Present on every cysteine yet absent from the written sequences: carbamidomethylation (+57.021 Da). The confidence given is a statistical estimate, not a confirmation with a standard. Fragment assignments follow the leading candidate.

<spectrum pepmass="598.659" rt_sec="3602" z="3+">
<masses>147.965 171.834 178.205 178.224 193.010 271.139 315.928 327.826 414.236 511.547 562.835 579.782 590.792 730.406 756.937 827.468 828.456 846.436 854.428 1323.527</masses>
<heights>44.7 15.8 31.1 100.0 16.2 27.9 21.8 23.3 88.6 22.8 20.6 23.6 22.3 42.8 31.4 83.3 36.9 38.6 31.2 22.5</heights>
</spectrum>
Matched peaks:
730.41 → y7
827.47 → y8 +P
414.24 → y8^2
854.43 → b6
Candidate sequences:
  MK(gg)FAVYLPPKAETGK [60%]
Measured neutral mass: 1792.955 Da

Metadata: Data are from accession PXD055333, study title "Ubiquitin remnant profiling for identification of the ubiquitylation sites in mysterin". organism=Homo sapiens. Experimental condition: strain: HEK293T; material: cells; genotype: mysterin wild type overexpression; extract: K-ε-GG ubiquitin remnant peptide enrichment. Cleaved with trypsin. Which instrument and fragmentation? Orbitrap Fusion Lumos and HCD.